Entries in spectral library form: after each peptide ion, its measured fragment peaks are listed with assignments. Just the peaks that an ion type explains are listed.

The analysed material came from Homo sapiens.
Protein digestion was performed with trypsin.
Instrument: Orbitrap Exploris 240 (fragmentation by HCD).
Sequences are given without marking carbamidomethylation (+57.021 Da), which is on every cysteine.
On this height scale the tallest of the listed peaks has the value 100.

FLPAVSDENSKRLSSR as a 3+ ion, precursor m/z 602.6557
102.06 <6>(immonium E)  120.08 <43>(immonium F)  141.10 <23>(int(PA-28))  143.12 <10>(int(AV-28))  169.10 <37>(int(PA))  171.11 <8>(int(AV))  175.12 <15>(y1)  201.12 <4>(int(LS))
233.16 <33>(a2)  261.16 <9>(b2)  268.17 <11>(int(PAV))  474.27 <7>(y8(2+))  515.94 <47>(y14(3+))  538.79 <28>(y9(2+))  596.31 <8>(y10(2+))  639.82 <46>(y11(2+))
680.84 <10>(y12-17(2+))  689.36 <66>(y12(2+))  716.36 <8>(y13-17(2+))  724.88 <51>(y13(2+))  764.40 <5>(b14-17(2+))  764.89 <10>(y14-17(2+))  773.40 <100>(y14(2+))
Match confidence: 0.99

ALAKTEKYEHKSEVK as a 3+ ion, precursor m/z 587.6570
110.07 <6>(immonium H)  129.10 <100>(y1-18)  130.09 <28>(y1-17)  147.11 <28>(y1)  157.13 <58>(a2)  185.13 <32>(b2)  200.14 <13>(int(AK))  217.08 <6>(int(SE))
246.18 <21>(y2)  364.21 <8>(y6(2+))  462.25 <12>(y4)  482.23 <6>(int(EHKS))  680.35 <14>(y11-18(2+))  689.36 <27>(y11(2+))  727.40 <7>(y6)  744.39 <7>(y12-18(2+))
753.40 <12>(y12(2+))  758.39 <9>(b13(2+))  779.91 <11>(y13-18(2+))  788.92 <33>(y13(2+))
Match confidence: 0.99

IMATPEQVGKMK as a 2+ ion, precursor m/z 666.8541
104.05 <7>(immonium M)  129.10 <12>(y1-18)  130.09 <3>(y1-17)  145.10 <4>(int(AT-28))  147.11 <7>(y1)  173.09 <11>(int(AT))  175.09 <3>(int(MA-28))  186.12 <4>(int(GK))
199.11 <5>(int(TP))  203.08 <6>(int(MA))  217.14 <100>(a2)  227.10 <7>(int(PE))  245.13 <68>(b2)  278.15 <10>(y2)  286.12 <5>(int(MAT-18))  304.13 <11>(int(MAT))
316.17 <27>(b3)  355.16 <17>(int(PEQ))  389.22 <3>(y3-17)  399.21 <5>(b4-18)  406.25 <4>(y3)  417.22 <7>(b4)  454.23 <8>(int(PEQV))  458.75 <33>(y8(2+))
463.27 <19>(y4)  500.27 <7>(y9-18(2+))  509.27 <11>(y9(2+))  511.25 <3>(int(PEQVG))  514.26 <3>(b5)  535.79 <8>(y10-18(2+))  562.34 <11>(y5)  601.31 <5>(y11-18(2+))
610.31 <4>(y11(2+))  639.34 <9>(int(PEQVGK))  657.84 <3>(parent-18(2+))  673.37 <6>(y6-17)  690.40 <11>(y6)  753.37 <3>(b7-18)  819.44 <8>(y7)  898.48 <5>(y8-18)
899.47 <2>(y8-17)  916.49 <96>(y8)  1017.54 <18>(y9)  1070.57 <7>(y10-18)  1088.58 <45>(y10)  1219.62 <8>(y11)
Match confidence: 0.99